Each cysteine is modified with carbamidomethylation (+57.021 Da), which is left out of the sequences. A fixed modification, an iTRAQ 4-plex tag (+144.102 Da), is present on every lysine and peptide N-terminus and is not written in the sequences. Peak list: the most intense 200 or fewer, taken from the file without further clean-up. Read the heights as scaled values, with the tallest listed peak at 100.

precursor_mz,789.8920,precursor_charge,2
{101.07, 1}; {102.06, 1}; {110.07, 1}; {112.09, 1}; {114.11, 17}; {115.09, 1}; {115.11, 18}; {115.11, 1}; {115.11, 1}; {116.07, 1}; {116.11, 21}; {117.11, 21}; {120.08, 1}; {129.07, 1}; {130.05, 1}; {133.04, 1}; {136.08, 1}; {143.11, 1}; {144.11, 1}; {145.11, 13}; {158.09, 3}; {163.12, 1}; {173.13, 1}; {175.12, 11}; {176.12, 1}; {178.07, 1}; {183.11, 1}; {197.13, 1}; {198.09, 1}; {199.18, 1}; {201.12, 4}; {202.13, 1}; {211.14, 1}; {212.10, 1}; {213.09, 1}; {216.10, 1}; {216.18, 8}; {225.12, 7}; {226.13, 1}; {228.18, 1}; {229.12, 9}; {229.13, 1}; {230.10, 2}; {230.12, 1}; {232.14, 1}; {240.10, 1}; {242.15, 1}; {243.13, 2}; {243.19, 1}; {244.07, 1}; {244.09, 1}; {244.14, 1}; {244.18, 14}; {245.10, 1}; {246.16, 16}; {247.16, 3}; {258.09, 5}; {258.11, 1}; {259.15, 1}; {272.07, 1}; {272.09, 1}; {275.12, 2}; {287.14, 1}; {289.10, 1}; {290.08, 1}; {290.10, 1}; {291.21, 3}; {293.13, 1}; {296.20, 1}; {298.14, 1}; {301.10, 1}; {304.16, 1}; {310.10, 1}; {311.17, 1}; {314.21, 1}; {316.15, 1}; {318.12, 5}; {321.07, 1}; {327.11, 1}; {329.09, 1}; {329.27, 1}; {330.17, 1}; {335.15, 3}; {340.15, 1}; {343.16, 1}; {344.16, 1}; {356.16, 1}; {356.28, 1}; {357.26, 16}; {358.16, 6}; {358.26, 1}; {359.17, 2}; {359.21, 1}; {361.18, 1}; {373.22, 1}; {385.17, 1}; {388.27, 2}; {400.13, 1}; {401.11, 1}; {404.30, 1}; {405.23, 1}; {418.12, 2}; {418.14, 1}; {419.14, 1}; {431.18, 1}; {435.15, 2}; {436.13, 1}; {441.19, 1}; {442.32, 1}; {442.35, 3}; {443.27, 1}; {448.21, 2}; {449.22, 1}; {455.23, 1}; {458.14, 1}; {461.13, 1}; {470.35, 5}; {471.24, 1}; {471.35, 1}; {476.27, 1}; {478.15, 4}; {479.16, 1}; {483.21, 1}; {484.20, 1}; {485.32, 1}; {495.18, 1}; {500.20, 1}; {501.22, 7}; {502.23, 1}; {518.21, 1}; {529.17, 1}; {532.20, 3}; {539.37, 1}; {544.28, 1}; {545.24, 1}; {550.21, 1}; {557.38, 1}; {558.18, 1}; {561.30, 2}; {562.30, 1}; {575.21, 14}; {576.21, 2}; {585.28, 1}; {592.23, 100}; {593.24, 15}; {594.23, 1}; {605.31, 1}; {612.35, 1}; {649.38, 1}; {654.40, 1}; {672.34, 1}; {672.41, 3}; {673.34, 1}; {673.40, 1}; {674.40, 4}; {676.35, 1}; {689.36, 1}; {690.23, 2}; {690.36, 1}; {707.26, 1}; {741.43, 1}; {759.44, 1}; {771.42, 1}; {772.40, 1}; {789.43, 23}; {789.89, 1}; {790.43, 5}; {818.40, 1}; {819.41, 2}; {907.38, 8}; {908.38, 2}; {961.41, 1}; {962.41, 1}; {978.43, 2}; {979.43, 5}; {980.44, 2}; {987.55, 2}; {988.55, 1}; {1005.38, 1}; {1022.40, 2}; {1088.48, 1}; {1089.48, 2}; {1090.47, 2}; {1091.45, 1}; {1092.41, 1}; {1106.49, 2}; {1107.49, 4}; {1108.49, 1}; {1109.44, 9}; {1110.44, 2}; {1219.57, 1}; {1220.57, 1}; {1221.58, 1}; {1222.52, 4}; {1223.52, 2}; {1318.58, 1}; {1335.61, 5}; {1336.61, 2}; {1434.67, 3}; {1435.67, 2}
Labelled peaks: 112.09 is imm(R-NH3); 114.11 is reporter; 115.11 is reporter; 115.11 is reporter; 115.11 is reporter; 116.11 is reporter; 117.11 is reporter; 133.04 is imm(C(cam)); 145.11 is whole tag; 158.09 is y1-NH3; 173.13 is internal IS-CO; 175.12 is y1; 176.12 is y1 iso1; 183.11 is internal IS-H2O; 201.12 is internal IS; 202.13 is internal IS iso1; 213.09 is internal DP; 216.18 is a1; 229.12 is internal LD; 230.10 is internal PC-CO; 230.12 is internal LD iso1; 244.18 is b1; 258.09 is internal PC; 272.09 is internal SDS-H2O; 290.10 is internal SDS; 296.20 is internal LIS-H2O; 298.14 is internal ISD-H2O; 314.21 is internal LIS; 316.15 is internal ISD; 318.12 is y2-NH3; 321.07 is internal CC; 329.27 is a2; 335.15 is y2; 357.26 is b2; 358.26 is b2 iso1; 418.12 is internal PCC; 442.35 is a3; 470.35 is b3; 471.35 is b3 iso1; 478.15 is y3-NH3; 479.16 is y3-NH3 iso1; 495.18 is y3; 539.37 is b4-H2O; 557.38 is b4; 575.21 is y4-NH3; 576.21 is y4-NH3 iso1; 592.23 is y4; 593.24 is y4 iso1; 594.23 is y4 iso2; 654.40 is b5-H2O; 672.41 is b5; 673.40 is b5 iso1; 690.23 is y5-NH3; 707.26 is y5; 741.43 is b6-H2O; 759.44 is b6; 789.89 is parent^2+; 907.38 is y7; 908.38 is y7 iso1; 987.55 is b8; 988.55 is b8 iso1; 1005.38 is y8-NH3; 1022.40 is y8; 1092.41 is y9-NH3; 1109.44 is y9; 1110.44 is y9 iso1; 1222.52 is y10; 1223.52 is y10 iso1; 1318.58 is y11-NH3; 1335.61 is y11; 1336.61 is y11 iso1
Candidate peptides:
* VLISDSLDPCCR, secure
Modified residues: only the fixed ones
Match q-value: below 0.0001
From protein: D-3-phosphoglycerate dehydrogenase (Phgdh, Q61753)
Taxon: Mus musculus
Order taken from the database: none

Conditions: Organism of origin: Mus musculus. Experimental condition: material: sperm; itraq mix: Cmtm4 knockout and wild type. Protein cleavage by trypsin. Instrument of acquisition: Q Exactive.